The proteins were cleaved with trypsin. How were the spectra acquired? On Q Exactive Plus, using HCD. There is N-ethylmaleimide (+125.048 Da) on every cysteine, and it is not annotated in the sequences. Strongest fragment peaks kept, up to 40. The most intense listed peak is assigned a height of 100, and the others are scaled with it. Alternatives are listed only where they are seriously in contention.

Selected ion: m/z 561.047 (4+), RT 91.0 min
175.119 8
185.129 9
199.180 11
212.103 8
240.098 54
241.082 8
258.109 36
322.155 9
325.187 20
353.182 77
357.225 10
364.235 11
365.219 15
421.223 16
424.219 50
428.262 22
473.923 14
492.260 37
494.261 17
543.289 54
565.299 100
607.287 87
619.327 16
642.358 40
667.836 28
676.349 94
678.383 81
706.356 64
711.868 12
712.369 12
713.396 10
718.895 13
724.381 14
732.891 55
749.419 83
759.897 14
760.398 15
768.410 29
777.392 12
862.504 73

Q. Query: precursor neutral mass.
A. 2240.159 Da. Working: subtract the proton mass 1.00728 from the m/z, then multiply by 4.

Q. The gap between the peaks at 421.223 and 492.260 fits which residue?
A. A gap of 71.037 fits alanine (A), residue mass 71.037.

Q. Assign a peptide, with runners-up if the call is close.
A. ILHQHKDFFANLAVDAVM[+15.9949]R
Estimated probability: 99%
Could also be: none in contention

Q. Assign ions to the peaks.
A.
676.349  b11++
607.287  y5
706.356  y6
732.891  b12++
543.289  y5-CH4SO
642.358  y6-CH4SO
492.260  y4
768.410  b13++
667.836  b11-NH3++
428.262  y4-CH4SO
619.327  b10++
421.223  y3
760.398  b13-NH3++ iso1
724.381  b12-NH3++
759.897  b13-NH3++
777.392  y7
199.180  a2
364.235  b3
357.225  y3-CH4SO
713.396  y7-CH4SO
322.155  y2
175.119  y1
Probable co-eluting peptide: EQLAIAEFAK/2 at m/z 560.31, with b2 258.109, y3 365.219, y4 494.261, y5 565.299, y6 678.383, y7 749.419, y8 862.504